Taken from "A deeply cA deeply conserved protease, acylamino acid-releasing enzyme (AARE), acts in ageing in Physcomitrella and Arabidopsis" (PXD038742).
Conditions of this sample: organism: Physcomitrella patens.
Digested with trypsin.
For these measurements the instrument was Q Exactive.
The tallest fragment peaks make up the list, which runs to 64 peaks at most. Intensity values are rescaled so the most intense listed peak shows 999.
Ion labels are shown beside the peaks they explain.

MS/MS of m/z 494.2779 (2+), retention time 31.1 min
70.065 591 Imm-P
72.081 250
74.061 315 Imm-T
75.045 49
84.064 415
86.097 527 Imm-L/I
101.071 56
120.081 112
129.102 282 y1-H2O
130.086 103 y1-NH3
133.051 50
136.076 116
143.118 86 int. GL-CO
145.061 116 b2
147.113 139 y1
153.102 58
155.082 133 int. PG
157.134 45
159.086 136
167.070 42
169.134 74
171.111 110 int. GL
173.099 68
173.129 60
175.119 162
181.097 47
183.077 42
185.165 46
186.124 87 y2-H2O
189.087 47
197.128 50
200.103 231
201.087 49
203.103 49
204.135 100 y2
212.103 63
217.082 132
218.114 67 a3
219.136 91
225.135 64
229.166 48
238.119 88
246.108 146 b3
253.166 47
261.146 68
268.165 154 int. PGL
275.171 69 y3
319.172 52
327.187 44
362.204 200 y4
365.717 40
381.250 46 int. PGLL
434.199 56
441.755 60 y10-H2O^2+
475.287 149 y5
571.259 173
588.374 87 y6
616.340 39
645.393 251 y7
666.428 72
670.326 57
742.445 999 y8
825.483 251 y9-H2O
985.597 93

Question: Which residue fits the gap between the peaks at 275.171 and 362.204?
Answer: Taking the difference yields 87.033, in agreement with serine (S), residue mass 87.032.

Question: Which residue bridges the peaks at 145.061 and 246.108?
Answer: The separation is 101.047, consistent with threonine (T) at residue mass 101.048.

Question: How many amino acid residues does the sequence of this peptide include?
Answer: Residue count: 11.

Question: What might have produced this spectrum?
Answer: SGTPGLLSAGK
Estimated confidence: secure